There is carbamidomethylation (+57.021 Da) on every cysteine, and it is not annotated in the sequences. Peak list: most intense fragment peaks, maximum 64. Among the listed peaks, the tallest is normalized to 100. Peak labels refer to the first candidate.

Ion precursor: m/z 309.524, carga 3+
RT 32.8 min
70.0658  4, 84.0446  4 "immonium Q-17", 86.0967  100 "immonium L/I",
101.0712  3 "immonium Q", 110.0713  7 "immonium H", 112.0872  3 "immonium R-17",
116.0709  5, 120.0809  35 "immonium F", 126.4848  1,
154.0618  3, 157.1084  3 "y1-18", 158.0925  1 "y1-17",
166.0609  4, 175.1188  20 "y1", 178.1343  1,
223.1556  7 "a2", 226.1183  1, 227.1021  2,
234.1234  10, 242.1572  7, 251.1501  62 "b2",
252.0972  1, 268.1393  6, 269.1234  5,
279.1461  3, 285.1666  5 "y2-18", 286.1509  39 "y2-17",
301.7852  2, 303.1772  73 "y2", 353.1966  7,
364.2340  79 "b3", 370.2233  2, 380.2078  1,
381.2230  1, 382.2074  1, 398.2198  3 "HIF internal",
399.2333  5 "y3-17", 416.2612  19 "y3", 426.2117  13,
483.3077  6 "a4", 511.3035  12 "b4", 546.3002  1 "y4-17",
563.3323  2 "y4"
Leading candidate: LHIFLQR
Confidence in the match: high
Explained intensity: 85%
Bond coverage: 5 of 6
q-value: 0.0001
From protein: AMP deaminase (SMACR_00470, A0A8S8ZX47)
Protein positions: 653-659
Organism: Sordaria macrospora
Neutral mass: 925.550 Da
Order taken from the database: L1-H2

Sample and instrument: Sample: Sordaria macrospora. Sample conditions: strain: R19027 (wild type); genotype: wild type; genome: PRJNA391581; material: mycelium; time: 7 days; medium: BMM liquid medium; method: trypsin digestion, pH 8. The digesting enzyme was trypsin.